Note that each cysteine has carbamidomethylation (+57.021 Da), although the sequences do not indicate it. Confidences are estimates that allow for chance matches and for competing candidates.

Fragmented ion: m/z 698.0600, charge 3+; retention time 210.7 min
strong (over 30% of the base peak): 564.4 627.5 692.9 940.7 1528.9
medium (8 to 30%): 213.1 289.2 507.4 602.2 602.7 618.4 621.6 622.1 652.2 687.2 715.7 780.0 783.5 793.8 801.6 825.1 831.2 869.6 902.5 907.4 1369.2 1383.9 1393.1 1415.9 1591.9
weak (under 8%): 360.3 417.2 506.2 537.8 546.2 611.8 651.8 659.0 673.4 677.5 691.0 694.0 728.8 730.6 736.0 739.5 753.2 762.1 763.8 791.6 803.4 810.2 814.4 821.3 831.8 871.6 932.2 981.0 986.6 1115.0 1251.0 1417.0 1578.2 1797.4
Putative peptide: IVPFGPDISSAIFALGFANR
Probability correct: 90%
Matched intensity: 43%
Backbone bonds with an ion: 7 of 19
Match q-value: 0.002
Measured neutral mass: 2091.158 Da
Residues whose order the peaks leave open: I1-V2, P3-I8, S9-A14, N19-R20
Assigned peaks: y2 +NR = 289.2, y3 +A = 360.3, y4 +F = 507.4, y5 +G = 564.4, y6 +L = 677.5, y12^2 = 627.5, y18^2 = 940.7, b14 = 1415.9, b15 +L = 1528.9, b16^2 +G = 793.8, b18^2 +FA = 902.5, y12-18^2 = 618.4, b14 M+1 = 1417.0

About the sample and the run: Source organism: Desulfonema limicola str. Jadebusen. Recorded for this sample: strain: Jadebusen; material: cells; extract: whole-cell urea/thiourea lysate, tryptic in-solution digest (shotgun). Enzyme: trypsin. MS used: Bruker Daltonics amaZon series. The fragment scans are low resolution (about ±0.5 m/z).